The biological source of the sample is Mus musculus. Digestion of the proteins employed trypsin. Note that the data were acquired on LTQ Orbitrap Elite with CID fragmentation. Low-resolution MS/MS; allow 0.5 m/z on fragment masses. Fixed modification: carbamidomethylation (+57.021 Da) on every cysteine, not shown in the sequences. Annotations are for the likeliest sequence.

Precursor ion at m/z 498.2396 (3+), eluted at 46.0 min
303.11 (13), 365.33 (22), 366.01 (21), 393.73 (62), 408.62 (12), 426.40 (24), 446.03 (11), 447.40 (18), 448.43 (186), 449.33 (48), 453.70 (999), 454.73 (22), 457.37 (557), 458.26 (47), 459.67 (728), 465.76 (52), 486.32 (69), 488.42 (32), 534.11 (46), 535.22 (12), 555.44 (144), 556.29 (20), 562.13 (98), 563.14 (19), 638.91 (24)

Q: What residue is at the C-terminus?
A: The residue is lysine (K).

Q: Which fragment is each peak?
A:
457.37	y(8) 2+
448.43	y(8)-H2O 2+
555.44	y(10) 2+
562.13	b(5)-H2O
638.91	y(11) 2+
365.33	y(6) 2+
563.14	b(5)-H2O iso1

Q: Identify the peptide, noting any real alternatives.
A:
1) ESS[Phospho]PVPSPTLDRK, 90%
2) ES[Phospho]SPVPSPTLDRK, 5%
Localization is not certain.